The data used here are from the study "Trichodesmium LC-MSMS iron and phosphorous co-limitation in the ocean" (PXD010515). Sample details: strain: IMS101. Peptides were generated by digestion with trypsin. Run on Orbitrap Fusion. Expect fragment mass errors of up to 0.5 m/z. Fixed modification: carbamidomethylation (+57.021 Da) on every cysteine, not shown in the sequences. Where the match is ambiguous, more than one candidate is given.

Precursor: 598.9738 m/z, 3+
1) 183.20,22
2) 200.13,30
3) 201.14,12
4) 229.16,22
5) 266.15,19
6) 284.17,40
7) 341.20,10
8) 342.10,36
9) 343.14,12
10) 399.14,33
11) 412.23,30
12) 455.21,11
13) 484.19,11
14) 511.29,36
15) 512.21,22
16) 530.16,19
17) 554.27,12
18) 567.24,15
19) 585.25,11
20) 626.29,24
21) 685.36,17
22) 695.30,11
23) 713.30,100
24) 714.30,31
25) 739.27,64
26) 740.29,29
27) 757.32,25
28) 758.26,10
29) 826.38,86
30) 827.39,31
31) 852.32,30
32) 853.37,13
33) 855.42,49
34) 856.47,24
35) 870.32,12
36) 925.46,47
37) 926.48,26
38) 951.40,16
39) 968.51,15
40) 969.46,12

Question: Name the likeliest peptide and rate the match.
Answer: QVMGPEDIVISDVGAHK
Chance of being right: 99%

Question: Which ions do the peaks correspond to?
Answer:
284.17 y2
412.23 y4
511.29 y5
626.29 y6
713.30 y7
826.38 y8
925.46 y9
757.32 b7
870.32 b8
585.25 b11(2+)
266.15 y2-18
695.30 y7-18
342.10 b3-17
399.14 b4-17
739.27 b7-18
852.32 b8-18
951.40 b9-18
200.13 a2
714.30 y7+i
758.26 b7+i
827.39 y8+i
853.37 b8-18+i
926.48 y9+i

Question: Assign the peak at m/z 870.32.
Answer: For m/z 870.32, the assignment is b8: the first 8 residues (QVMGPEDI), charge 1+.